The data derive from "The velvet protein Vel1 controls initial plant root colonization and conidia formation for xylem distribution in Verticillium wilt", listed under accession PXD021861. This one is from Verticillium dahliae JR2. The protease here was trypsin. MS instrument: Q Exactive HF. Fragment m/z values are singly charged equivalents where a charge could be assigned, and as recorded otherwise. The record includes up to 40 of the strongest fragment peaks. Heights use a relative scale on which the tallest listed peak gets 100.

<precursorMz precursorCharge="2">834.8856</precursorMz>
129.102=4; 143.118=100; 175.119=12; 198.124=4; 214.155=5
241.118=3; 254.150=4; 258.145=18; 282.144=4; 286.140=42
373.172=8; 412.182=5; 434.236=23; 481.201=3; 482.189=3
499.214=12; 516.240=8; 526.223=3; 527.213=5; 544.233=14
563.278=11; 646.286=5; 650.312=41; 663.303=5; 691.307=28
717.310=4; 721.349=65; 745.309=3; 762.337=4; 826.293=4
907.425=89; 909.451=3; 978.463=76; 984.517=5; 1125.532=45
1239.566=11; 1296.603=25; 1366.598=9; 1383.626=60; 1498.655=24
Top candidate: [+57.0215]-LDSGNFAWASEGTTR
Confidence in the match: likely, 70%
Next best: anything else (unlikely, 30%)
Observed mass: 1667.757 Da
Annotated peaks:
129.102=4 none; 143.118=100 a1; 175.119=12 y1; 198.124=4 none; 214.155=5 none
241.118=3 none; 254.150=4 none; 258.145=18 a2; 282.144=4 none; 286.140=42 b2
373.172=8 b3; 412.182=5 b4-H2O; 434.236=23 y4; 481.201=3 none; 482.189=3 none
499.214=12 none; 516.240=8 a5; 526.223=3 b5-H2O; 527.213=5 b5-NH3; 544.233=14 b5
563.278=11 y5; 646.286=5 none; 650.312=41 y6; 663.303=5 none; 691.307=28 b6
717.310=4 none; 721.349=65 y7; 745.309=3 b7-NH3; 762.337=4 b7; 826.293=4 none
907.425=89 y8; 909.451=3 none; 978.463=76 y9; 984.517=5 none; 1125.532=45 y10
1239.566=11 y11; 1296.603=25 y12; 1366.598=9 y13-NH3; 1383.626=60 y13; 1498.655=24 y14